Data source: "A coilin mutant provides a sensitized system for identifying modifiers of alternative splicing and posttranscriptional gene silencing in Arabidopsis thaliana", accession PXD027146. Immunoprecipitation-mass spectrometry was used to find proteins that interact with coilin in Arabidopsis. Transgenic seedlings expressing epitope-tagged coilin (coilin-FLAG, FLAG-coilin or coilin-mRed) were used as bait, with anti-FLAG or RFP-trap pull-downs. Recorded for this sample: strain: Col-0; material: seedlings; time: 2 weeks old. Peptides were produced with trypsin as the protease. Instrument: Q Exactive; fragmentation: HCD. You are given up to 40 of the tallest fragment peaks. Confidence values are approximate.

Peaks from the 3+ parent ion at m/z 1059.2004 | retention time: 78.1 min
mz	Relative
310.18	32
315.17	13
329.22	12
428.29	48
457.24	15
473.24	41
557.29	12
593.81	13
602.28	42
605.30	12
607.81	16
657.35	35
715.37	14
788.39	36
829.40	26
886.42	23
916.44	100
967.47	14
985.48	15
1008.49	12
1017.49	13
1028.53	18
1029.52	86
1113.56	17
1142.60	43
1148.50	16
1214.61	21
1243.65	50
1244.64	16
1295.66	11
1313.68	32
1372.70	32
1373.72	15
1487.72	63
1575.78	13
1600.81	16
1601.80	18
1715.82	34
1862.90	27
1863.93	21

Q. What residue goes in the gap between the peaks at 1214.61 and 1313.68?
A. Gap 99.07: valine (V), residue mass 99.07.

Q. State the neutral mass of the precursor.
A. By the relation M = (m/z − 1.00728) × 3, M is 3174.579 Da.

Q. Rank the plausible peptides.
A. TVKVGGDGKDAWVFDIDETLLSNIEYYK (0.99)

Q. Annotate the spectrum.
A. 310.18 (y2), 315.17 (internal KDA), 329.22 (b3), 428.29 (b4), 473.24 (y3), 602.28 (y4), 607.81 (b12++), 657.35 (b7), 715.37 (y5), 788.39 (b15++), 829.40 (y6), 916.44 (y7), 1008.49 (b19-H2O++), 1017.49 (b19++), 1028.53 (b11), 1029.52 (y8), 1142.60 (y9), 1214.61 (b12), 1243.65 (y10), 1295.66 (b13-H2O), 1313.68 (b13), 1372.70 (y11), 1487.72 (y12), 1575.78 (b15), 1600.81 (y13), 1715.82 (y14), 1862.90 (y15)

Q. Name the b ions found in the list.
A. b3, b4, b7, b11, b12, b13, b15 and b19.

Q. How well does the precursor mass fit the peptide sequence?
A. The expected m/z is 1059.1993, making the error +1.0 ppm.

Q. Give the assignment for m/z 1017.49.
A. The ion observed at m/z 1017.49 is b19++. It represents the first 19 residues (TVKVGGDGKDAWVFDIDET), charge 2+.

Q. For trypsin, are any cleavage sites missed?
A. 2, located after K3 and K9.